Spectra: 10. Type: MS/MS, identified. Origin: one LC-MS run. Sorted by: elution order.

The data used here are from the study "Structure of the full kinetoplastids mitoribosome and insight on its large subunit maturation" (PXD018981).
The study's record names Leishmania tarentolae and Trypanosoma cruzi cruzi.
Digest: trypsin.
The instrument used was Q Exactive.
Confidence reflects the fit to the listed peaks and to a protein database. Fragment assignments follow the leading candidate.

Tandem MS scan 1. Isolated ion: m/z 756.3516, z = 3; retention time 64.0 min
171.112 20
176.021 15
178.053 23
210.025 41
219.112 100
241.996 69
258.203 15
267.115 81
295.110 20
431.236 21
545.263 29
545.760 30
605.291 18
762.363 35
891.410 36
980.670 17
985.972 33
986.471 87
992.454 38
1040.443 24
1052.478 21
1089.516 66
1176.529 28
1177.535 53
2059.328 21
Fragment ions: 267.115 (a2) | 295.110 (b2) | 431.236 (y3) | 545.263 (y9++) | 545.760 (y9++ iso1) | 762.363 (y6) | 891.410 (y7) | 985.972 (y16++) | 986.471 (y16++ iso1) | 992.454 (y8) | 1089.516 (y9) | 1176.529 (b9) | 1177.535 (b9 iso1)
What it could be:
#1 YMSQMLREHPTETTEQQR via the M+2 peak [probable]
Modified residues: none | Chemical formula: C93H149N29O33S2 | Matched intensity: 59% | Bonds covered: 6 of 17 | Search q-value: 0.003

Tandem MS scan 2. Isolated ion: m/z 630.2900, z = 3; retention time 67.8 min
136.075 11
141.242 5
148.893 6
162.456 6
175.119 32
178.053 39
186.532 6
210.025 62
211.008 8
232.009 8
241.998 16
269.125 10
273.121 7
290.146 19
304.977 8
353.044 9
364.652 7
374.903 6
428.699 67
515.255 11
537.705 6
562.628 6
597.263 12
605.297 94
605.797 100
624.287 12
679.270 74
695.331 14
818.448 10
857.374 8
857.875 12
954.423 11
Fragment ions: 136.075 (immonium Y) | 175.119 (y1) | 269.125 (b2-NH3) | 273.121 (y2-NH3) | 290.146 (y2) | 597.263 (b10++) | 605.297 (y10++) | 605.797 (y10++ iso1) | 679.270 (b5) | 695.331 (y5) | 857.374 (b14++) | 857.875 (b14++ iso1) | 954.423 (y8)
What it could be:
#1 ERYDDVRSGDIYEDR via the M+1 peak [probable]
Modified residues: none | Chemical formula: C78H118N24O31 | Matched intensity: 58% | Bonds covered: 5 of 14 | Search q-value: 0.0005

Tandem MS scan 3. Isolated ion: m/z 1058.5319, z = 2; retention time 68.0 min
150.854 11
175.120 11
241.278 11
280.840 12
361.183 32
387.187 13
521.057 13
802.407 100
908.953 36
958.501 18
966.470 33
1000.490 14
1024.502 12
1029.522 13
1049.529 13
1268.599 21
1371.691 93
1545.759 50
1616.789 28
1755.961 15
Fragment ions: 175.120 (y1) | 361.183 (y3) | 387.187 (b4) | 802.407 (y7) | 908.953 (y19++) | 958.501 (y9) | 966.470 (y20++) | 1029.522 (y10) | 1049.529 (prec-H2O++) | 1371.691 (y14) | 1545.759 (y16) | 1616.789 (y17)
What it could be:
#1 LAN[+0.9840]SLASSPSGTAGVPKTDGER [probable]
Modified residues: deamidation on N3 | Chemical formula: C87H146N26O35 | Matched intensity: 80% | Bonds covered: 11 of 21

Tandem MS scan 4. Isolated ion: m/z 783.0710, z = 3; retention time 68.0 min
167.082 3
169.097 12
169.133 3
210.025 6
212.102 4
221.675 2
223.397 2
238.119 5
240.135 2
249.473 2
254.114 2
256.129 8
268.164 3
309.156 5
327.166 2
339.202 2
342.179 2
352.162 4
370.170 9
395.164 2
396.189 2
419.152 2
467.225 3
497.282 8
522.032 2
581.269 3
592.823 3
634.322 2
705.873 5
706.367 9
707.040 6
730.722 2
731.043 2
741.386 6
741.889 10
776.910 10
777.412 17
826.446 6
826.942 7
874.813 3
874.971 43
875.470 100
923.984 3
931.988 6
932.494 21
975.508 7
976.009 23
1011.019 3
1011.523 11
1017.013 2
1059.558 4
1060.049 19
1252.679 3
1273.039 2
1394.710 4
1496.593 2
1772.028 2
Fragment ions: 212.102 (b3-H2O) | 238.119 (internal SAP-H2O) | 240.135 (internal APA) | 256.129 (internal SAP) | 268.164 (internal PVA) | 309.156 (b4-H2O) | 327.166 (b4) | 339.202 (internal PVAA) | 370.170 (internal PASN) | 467.225 (b6-H2O) | 497.282 (y4) | 581.269 (b7-H2O) | 592.823 (y10++) | 705.873 (y12++) | 741.386 (y13++) | 741.889 (y13++ iso1) | 776.910 (y14++) | 777.412 (y14++ iso1) | 826.446 (y15++) | 826.942 (y15++ iso1) | 874.971 (y16++) | 931.988 (y17++) | 975.508 (y18++) | 1011.019 (y19++) | 1059.558 (y20++)
What it could be:
#1 ASAPASNPVAAPETTTVREPQPR [secure]
Modified residues: none | Chemical formula: C99H163N31O35 | Matched intensity: 41% | Bonds covered: 11 of 22 | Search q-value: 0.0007 | From protein: Putative mitochondrial RNA binding protein (C3747_81g27, A0A2V2WLN7)

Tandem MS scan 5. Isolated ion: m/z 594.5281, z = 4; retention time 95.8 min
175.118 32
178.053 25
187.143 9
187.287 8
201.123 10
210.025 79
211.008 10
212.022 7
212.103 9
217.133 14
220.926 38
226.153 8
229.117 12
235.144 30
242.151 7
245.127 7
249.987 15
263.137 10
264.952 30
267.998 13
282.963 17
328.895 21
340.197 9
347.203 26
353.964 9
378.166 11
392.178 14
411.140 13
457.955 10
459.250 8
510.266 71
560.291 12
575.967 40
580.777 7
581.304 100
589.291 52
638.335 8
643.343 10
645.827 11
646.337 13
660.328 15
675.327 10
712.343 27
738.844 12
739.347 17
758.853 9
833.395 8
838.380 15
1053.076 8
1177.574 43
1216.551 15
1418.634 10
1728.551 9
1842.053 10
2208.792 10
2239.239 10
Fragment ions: 175.118 (y1) | 217.133 (a2) | 245.127 (b2) | 347.203 (y3) | 510.266 (y4) | 581.304 (y5) | 712.343 (y6) | 738.844 (b13++) | 739.347 (b13++ iso1)
What it could be:
#1 FPTTPKEKESESDWMAYTAR via the M+1 peak [probable]
Modified residues: none | Chemical formula: C105H156N26O35S | Matched intensity: 29% | Bonds covered: 7 of 19 | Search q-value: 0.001

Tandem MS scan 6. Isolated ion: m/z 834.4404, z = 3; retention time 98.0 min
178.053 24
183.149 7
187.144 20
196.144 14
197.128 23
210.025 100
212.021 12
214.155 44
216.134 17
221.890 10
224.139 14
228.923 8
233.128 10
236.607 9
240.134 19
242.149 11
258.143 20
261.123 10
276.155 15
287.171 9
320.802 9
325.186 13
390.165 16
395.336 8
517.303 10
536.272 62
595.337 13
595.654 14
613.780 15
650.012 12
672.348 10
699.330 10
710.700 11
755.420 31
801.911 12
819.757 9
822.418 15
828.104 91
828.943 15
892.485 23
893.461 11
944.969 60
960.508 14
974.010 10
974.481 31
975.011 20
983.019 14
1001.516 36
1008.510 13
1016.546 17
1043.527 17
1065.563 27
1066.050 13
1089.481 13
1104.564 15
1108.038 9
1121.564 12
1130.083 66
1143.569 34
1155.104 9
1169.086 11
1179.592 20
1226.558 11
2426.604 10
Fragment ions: 214.155 (a2) | 224.139 (b2-H2O) | 233.128 (internal YP-CO) | 242.149 (b2) | 258.143 (y2-H2O) | 261.123 (internal YP) | 276.155 (y2) | 390.165 (internal PYE) | 536.272 (y4) | 595.337 (b5-NH3) | 613.780 (y9++) | 699.330 (y5) | 755.420 (b13-NH3++) | 828.104 (prec-H2O+++) | 828.943 (b14-NH3++) | 892.485 (b15-H2O++) | 944.969 (y15++) | 974.010 (b16-H2O++) | 983.019 (b16++) | 1001.516 (y16++) | 1065.563 (y17++) | 1089.481 (y8) | 1104.564 (b18-NH3++) | 1121.564 (y18-NH3++) | 1130.083 (y18++) | 1169.086 (b19-NH3++) | 1226.558 (y9)
What it could be:
#1 QIEKLPRPQALHDFQYPYEK via the M+1 peak [secure]
Modified residues: none | Chemical formula: C116H174N30O32 | Matched intensity: 52% | Bonds covered: 9 of 19 | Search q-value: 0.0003

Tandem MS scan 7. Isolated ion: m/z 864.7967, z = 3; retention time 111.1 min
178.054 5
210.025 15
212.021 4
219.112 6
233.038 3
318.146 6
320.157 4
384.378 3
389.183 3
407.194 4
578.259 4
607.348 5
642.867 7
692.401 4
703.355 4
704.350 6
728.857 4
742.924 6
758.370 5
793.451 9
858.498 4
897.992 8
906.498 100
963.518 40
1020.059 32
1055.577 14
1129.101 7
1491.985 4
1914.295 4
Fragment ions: 219.112 (internal FA) | 318.146 (b3-H2O) | 320.157 (internal TFA) | 407.194 (internal STFA) | 607.348 (y11++) | 642.867 (y12++) | 692.401 (y13++) | 742.924 (y14++) | 793.451 (y15++) | 906.498 (y17++) | 963.518 (y18++) | 1020.059 (y19++) | 1055.577 (y20++)
What it could be:
#1 FSTFALNPETTVAPHGPPRGLINR [probable]
Modified residues: none | Chemical formula: C117H182N34O33 | Matched intensity: 74% | Bonds covered: 9 of 23 | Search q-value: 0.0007

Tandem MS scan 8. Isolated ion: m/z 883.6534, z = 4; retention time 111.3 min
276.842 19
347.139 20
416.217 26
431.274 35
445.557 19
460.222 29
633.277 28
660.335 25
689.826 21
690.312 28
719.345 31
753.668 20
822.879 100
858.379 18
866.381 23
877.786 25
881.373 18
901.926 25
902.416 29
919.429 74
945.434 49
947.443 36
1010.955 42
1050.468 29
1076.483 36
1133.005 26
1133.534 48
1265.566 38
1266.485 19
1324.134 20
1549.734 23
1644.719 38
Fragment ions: 347.139 (internal MSQ) | 431.274 (y3) | 460.222 (b8++) | 633.277 (b11++) | 660.335 (y6) | 689.826 (b12++) | 719.345 (b6) | 822.879 (y16++) | 901.926 (y18++) | 902.416 (b8-NH3) | 919.429 (b8) | 945.434 (y19++) | 947.443 (y9) | 1010.955 (y20++) | 1050.468 (b9) | 1076.483 (y21++) | 1133.005 (y22++) | 1133.534 (y11) | 1265.566 (b11)
What it could be:
#1 RYEQAAAEMSQLMMSSAPANTQADSAEGGDQRK via the M+2 peak [probable]
Modified residues: none | Chemical formula: C141H229N45O55S3 | Matched intensity: 71% | Bonds covered: 13 of 32 | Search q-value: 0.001 | From protein: AB hydrolase-1 domain-containing protein (ECC02_001571, A0A7J6YFY0)

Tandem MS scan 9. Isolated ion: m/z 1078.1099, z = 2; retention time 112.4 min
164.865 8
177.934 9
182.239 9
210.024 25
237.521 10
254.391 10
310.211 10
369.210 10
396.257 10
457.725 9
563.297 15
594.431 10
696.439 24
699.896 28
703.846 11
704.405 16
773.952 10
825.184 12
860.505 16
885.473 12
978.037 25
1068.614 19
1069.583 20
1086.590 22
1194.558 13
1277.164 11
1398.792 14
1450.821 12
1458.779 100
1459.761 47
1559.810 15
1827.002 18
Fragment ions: 369.210 (internal GPLT) | 396.257 (internal KGPL) | 696.439 (b7) | 704.405 (y6) | 860.505 (y8) | 885.473 (y16++) | 978.037 (y18++) | 1068.614 (b10) | 1069.583 (y10-NH3) | 1086.590 (y10) | 1450.821 (b14) | 1458.779 (y13) | 1559.810 (y14) | 1827.002 (y17)
What it could be:
#1 AKKGPLTPQFPEGVPFTAIR via the M+1 peak [probable]
Modified residues: none | Chemical formula: C101H160N26O26 | Matched intensity: 55% | Bonds covered: 8 of 19 | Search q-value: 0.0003

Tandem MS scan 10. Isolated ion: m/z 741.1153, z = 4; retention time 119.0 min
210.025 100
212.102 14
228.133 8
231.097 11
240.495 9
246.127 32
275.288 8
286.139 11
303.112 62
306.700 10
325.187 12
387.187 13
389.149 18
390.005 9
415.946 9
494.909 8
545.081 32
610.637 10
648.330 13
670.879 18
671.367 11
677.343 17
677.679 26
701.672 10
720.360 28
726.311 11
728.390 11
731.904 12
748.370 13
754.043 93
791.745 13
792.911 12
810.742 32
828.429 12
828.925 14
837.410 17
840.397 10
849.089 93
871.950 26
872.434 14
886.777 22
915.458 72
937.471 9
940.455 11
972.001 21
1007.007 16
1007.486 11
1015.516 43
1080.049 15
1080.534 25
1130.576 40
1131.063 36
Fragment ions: 231.097 (internal TE) | 286.139 (internal IDG) | 303.112 (b3) | 306.700 (y5++) | 387.187 (internal DGIT) | 389.149 (internal C[+57.0215]ID) | 610.637 (y17+++) | 648.330 (y18+++) | 670.879 (y12++) | 677.343 (y19+++) | 677.679 (y19+++ iso1) | 720.360 (y20+++) | 728.390 (y13++) | 754.043 (y21+++) | 791.745 (y22+++) | 792.911 (y14++) | 810.742 (y23+++) | 828.429 (y15++) | 828.925 (y15++ iso1) | 849.089 (y24+++) | 871.950 (y16++) | 886.777 (y25+++) | 915.458 (y17++) | 972.001 (y18++) | 1007.007 (y19-NH3++) | 1015.516 (y19++) | 1080.049 (y20++) | 1130.576 (y21++)
What it could be:
#1 AAC[+57.0215]IDGITESISSAEDATAERAEARPLR via the M+1 peak [secure]
Modified residues: carbamidomethylation on C3 | Chemical formula: C120H202N38O47S | Matched intensity: 64% | Bonds covered: 15 of 27 | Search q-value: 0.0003